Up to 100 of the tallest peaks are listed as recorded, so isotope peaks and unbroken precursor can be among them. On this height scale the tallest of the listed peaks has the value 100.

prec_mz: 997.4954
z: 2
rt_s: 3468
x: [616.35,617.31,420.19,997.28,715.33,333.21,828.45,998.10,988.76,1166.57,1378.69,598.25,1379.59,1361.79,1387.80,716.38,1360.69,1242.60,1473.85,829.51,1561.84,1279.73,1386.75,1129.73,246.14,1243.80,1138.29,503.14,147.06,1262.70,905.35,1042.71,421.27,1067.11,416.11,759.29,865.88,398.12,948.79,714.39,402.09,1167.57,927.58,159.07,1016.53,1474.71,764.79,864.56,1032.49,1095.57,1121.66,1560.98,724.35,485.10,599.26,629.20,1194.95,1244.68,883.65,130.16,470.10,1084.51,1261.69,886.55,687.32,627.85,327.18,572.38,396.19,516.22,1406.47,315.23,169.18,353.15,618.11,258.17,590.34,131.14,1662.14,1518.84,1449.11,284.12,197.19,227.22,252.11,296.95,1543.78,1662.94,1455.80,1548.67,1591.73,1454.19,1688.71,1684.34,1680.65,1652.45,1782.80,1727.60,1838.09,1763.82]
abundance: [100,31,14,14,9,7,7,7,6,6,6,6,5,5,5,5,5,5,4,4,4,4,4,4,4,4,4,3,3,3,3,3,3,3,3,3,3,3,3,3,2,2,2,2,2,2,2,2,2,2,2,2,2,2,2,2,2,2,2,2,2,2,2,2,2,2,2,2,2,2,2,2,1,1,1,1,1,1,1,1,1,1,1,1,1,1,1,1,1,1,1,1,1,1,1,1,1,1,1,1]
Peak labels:
ion	m/z
y1	147.06
b3	246.14
y3-H2O	402.09
b5-H2O	416.11
y3	420.19
y3+i	421.27
b6-H2O	503.14
y5-H2O	598.25
y5	616.35
y5+i	617.31
y6	715.33
y6+i	716.38
a9	724.35
y7	828.45
y7+i	829.51
y8	927.58
b13	1166.57
b13+i	1167.57
y11	1242.60
y11+i	1243.80
b14-NH3	1262.70
b14	1279.73
b15-H2O	1360.69
b15-NH3	1361.79
b15	1378.69
b15+i	1379.59
y13	1386.75
y14	1473.85
y14+i	1474.71
y15	1560.98
Shortlist:
1. SASSTSSGSNSNVLVPVSWK	firm, 99%
Intensity explained: 63%
Backbone bonds with an ion: 11 of 19
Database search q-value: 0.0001

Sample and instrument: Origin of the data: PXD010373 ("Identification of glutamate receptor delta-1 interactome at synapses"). Biological source: Mus musculus. Sample details: strain: Swiss; material: brain synaptic membrane fraction; time: postnatal day 15; extract: immunoprecipitation, on-bead tryptic digest. Cleaved with trypsin. Mass spectrometer: Orbitrap Fusion Lumos. Fragmentation method: HCD. Fragment masses are of low resolution, good to about 0.5 m/z.